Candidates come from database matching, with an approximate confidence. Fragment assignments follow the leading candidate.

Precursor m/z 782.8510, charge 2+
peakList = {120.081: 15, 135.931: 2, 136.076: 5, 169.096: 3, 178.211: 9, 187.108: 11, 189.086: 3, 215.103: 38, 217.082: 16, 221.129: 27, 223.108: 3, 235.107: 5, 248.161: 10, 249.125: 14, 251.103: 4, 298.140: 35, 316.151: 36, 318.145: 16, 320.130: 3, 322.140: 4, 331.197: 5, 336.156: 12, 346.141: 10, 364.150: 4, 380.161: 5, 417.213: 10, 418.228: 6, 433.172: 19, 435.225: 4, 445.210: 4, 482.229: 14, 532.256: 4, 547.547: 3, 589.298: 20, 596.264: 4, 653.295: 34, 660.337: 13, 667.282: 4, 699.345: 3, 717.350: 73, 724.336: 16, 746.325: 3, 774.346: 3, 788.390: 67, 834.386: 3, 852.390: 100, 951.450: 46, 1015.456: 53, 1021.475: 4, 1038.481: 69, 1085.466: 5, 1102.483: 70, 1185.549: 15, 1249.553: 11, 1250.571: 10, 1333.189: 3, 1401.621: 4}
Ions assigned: 248.161 = y2, 482.229 = y4, 653.295 = y6, 724.336 = y7, 852.390 = y9, 1015.456 = y10, 1102.483 = y11, 1249.553 = y12, 215.103 = b2, 316.151 = b3, 331.197 = y3-CH4SO, 418.228 = y4-CH4SO, 589.298 = y6-CH4SO, 660.337 = y7-CH4SO, 717.350 = y8-CH4SO, 788.390 = y9-CH4SO, 834.386 = y9-H2O, 951.450 = y10-CH4SO, 1038.481 = y11-CH4SO, 1085.466 = y11-NH3, 1185.549 = y12-CH4SO, 298.140 = b3-H2O, 445.210 = b4-H2O, 187.108 = a2, 774.346 = prec-NH3^2, 189.086 = DT-CO internal, 217.082 = DT internal, 221.129 = TF-CO internal, 223.108 = SY-CO internal, 235.107 = FS internal, 249.125 = TF internal, 251.103 = SY internal, 318.145 = TFS-H2O internal, 322.140 = SYA internal, 336.156 = TFS internal, 346.141 = DTF-H2O internal, 364.150 = DTF internal, 120.081 = imm F, 136.076 = imm Y
Top candidate: VDTFSYAGAGNSM[Oxidation]TK (confidence 99%)
Calculated mass: 1563.6875 Da
Precursor mass error: -0.0 ppm
Explained intensity: 90%
Bond coverage: 9 of 14
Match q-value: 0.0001
Measured neutral mass: 1563.687 Da

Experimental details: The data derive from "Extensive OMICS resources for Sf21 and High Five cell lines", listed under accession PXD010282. Species listed for the study: Spodoptera frugiperda and Trichoplusia ni. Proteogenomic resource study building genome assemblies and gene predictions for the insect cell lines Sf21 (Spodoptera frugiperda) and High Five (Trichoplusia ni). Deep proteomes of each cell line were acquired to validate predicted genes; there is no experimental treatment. The sample: strain: High Five; material: cells; extract: tryptic peptides, high pH reversed-phase prefractionated; method: MaxQuant Andromeda peak list, HCD FTMS. Digestion of the proteins employed trypsin. The software merged each recognised isotope cluster into one peak at charge 1.